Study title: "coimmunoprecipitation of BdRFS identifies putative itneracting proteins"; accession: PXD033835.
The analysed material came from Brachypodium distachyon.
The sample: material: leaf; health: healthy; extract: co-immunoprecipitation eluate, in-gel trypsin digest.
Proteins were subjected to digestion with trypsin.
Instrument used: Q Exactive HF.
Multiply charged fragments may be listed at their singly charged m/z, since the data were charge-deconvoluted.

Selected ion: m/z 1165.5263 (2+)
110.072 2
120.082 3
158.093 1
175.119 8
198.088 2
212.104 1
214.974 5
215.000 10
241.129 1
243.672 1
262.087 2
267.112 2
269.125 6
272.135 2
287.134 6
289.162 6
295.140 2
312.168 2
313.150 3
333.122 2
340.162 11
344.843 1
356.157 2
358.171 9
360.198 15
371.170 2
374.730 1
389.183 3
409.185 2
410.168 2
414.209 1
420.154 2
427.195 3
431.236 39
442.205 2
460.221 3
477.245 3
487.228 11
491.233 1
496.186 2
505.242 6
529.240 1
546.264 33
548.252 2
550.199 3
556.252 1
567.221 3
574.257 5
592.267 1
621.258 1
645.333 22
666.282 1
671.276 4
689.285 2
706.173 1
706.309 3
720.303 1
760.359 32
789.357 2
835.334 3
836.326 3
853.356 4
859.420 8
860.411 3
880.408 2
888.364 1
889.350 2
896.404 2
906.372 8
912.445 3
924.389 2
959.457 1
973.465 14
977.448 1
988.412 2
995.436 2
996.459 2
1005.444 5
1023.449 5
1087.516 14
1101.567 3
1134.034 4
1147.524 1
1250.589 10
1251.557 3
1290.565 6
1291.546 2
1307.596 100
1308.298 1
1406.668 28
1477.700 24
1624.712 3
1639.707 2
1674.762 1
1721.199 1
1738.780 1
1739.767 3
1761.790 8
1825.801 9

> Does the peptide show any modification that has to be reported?
Yes. The peptide carries the following: oxidation on M9.

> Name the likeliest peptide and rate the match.
AGGTAFSNM[+15.9949]AVGYNNVDVDAANR
Confidence: 99%
Competing matches: none

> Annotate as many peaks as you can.
y1	175.119
y2	289.162
y3	360.198
y4	431.236
y5	546.264
y6	645.333
y7	760.359
y8	859.420
y9	973.465
y10	1087.516
y11	1250.589
y12	1307.596
y13	1406.668
y14	1477.700
y15	1624.712
y16	1738.780
y17	1825.801
b4	287.134
b5	358.171
b6	505.242
b7	592.267
b8	706.309
b9	853.356
b10	924.389
b11	1023.449
y2-NH3	272.135
y4-NH3	414.209
y5-NH3	529.240
y12-NH3	1290.565
b4-H2O	269.125
b5-H2O	340.162
b6-H2O	487.228
b7-H2O	574.257
b8-NH3	689.285
b9-CH4SO	789.357
b9-H2O	835.334
b9-NH3	836.326
b10-H2O	906.372
b11-CH4SO	959.457
b11-H2O	1005.444
a3	158.093
a6	477.245
internal-NM[+15.9949]	262.087
internal-NM[+15.9949]A	333.122
internal-SNM[+15.9949]A	420.154
internal-FSNM[+15.9949]	496.186
Imm-F	120.082

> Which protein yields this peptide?
glycerate dehydrogenase (BRADI_3g00330v3, A0A0Q3J335), residues 85 to 107.

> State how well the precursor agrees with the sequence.
From the calculated m/z, 1165.5269, an error of -0.5 ppm follows.